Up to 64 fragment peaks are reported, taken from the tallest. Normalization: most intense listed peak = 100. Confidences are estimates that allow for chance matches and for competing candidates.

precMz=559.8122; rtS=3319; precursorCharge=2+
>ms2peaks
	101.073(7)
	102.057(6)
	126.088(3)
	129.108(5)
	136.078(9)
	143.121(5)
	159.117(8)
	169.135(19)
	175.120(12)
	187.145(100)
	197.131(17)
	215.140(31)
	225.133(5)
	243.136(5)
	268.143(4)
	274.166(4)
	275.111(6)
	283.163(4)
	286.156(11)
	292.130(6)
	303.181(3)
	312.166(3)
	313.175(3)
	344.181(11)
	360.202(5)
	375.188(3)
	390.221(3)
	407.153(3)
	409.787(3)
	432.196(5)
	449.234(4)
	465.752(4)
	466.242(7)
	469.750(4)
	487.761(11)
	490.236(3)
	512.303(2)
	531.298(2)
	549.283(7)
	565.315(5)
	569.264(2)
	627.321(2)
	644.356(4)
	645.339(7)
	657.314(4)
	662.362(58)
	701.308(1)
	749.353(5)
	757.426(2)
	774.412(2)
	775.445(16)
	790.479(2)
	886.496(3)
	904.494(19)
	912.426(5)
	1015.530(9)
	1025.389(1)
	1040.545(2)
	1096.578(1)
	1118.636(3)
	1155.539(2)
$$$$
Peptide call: TLEIPVYQR
How sure: very strong
Modifications: none
Molecular formula: C51H83N13O15
Theoretical neutral mass: 1117.6132 Da
Precursor error: -3.0 ppm
Explained intensity: 63%
Protein match: Uncharacterized ACR (Cgl0734, Q8NSE2)
Residues: 18-26
Order not fixed by the main ion series: T1-L2
Peak identities:
| m/z | ion |
|---|---|
| 136.078 | immonium Y |
| 175.120 | y1 |
| 187.145 | a2 |
| 197.131 | b2-H2O |
| 215.140 | b2 |
| 243.136 | internal LE |
| 283.163 | y4(2+) |
| 286.156 | y2-NH3 |
| 292.130 | internal YQ |
| 303.181 | y2 |
| 344.181 | b3 |
| 466.242 | y3 |
| 565.315 | y4 |
| 645.339 | y5-NH3 |
| 662.362 | y5 |
| 775.445 | y6 |
| 904.494 | y7 |

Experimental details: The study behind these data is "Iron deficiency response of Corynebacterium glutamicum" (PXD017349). organism=Corynebacterium glutamicum ATCC 13032. Sample conditions: strain: ATCC 13032; genotype: wild type; material: cells; medium: glucose minimal medium; time: late exponential phase; treatment: regular iron; dose: 36 µM iron. Proteolysis: trypsin. These spectra were measured on TripleTOF 6600.